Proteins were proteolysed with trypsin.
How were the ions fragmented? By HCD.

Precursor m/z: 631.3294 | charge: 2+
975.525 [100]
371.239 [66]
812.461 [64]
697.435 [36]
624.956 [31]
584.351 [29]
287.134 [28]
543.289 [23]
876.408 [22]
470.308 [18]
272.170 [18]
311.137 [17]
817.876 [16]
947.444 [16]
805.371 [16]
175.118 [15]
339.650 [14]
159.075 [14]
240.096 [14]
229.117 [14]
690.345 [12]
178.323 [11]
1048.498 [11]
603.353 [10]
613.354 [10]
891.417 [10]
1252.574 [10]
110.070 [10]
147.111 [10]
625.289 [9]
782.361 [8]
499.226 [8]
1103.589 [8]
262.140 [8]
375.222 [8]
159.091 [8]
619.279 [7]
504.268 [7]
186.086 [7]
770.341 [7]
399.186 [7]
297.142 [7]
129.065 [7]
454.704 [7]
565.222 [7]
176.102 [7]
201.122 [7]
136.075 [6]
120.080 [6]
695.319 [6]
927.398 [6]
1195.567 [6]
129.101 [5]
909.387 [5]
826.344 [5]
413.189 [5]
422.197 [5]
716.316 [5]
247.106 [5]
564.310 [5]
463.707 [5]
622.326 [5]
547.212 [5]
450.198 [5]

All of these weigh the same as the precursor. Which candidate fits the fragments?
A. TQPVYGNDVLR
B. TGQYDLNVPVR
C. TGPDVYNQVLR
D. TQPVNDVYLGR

Selected: B, TGQYDLNVPVR. The counts of b and y ions that match are 1 for A, 13 for B, 3 for C and 1 for D.

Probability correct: 0.99
Fragment assignments: 175.118 y1 | 371.239 y3 | 470.308 y4 | 584.351 y5 | 697.435 y6 | 812.461 y7 | 975.525 y8 | 1103.589 y9 | 159.075 b2 | 287.134 b3 | 450.198 b4 | 565.222 b5 | 891.417 b8 | 543.289 y9-H2O++ | 547.212 b5-H2O | 622.326 p-H2O++ | 186.086 internal-GQ | 201.122 internal-DL-CO | 229.117 internal-DL | 136.075 immonium Y
Probably mixed in: QQASSHGFTAADWELDK/3 at m/z 630.96, with 147.111 y1 | 262.140 y2 | 375.222 y3 | 504.268 y4 | 690.345 y5 | 805.371 y6 | 876.408 y7 | 947.444 y8 | 1048.498 y9 | 1195.567 y10 | 1252.574 y11